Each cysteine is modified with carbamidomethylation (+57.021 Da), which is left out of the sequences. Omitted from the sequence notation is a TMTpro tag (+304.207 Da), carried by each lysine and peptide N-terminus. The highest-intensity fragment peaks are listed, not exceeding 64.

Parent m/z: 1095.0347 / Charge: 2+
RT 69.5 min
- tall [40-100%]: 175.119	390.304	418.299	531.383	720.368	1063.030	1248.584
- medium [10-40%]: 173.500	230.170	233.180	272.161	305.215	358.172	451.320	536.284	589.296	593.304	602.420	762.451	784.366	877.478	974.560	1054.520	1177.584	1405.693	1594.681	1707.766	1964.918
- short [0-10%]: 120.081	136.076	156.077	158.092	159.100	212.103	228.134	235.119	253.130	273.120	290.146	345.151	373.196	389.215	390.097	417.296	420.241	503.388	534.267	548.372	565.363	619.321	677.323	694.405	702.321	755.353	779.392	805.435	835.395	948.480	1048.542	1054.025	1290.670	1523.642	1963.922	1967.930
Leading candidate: LLACDGNEIDTM[Oxidation]FVDR
Confidence: 0.99
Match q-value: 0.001
Neutral mass: 2188.055 Da
Order taken from the database: G6-N7, T11-M12
Fragment assignments: 120.08 is immonium F; 158.09 is y1-NH3; 175.12 is y1; 273.12 is y2-NH3; 290.15 is y2; 305.22 is intact tag; 389.22 is y3; 390.30 is a1; 418.30 is b1; 503.39 is a2; 531.38 is b2; 536.28 is y4; 602.42 is b3; 619.32 is y5-CH4SO; 720.37 is y6-CH4SO; 762.45 is b4; 784.37 is y6; 835.40 is y7-CH4SO; 877.48 is b5; 948.48 is y8-CH4SO; 1048.54 is b7; 1063.03 is p-CH4SO++; 1177.58 is b8; 1248.58 is y11-CH4SO; 1290.67 is b9; 1405.69 is b10; 1523.64 is y13-CH4SO; 1594.68 is y14-CH4SO; 1707.77 is y15-CH4SO

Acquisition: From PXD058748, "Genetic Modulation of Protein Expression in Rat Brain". This one is from Rattus norvegicus. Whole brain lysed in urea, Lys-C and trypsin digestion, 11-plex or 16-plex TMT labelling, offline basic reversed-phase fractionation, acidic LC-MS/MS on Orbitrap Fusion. Recorded for this sample: material: whole brain. The digestion used trypsin. Spectra were acquired by HCD fragmentation; the instrument was Orbitrap Fusion.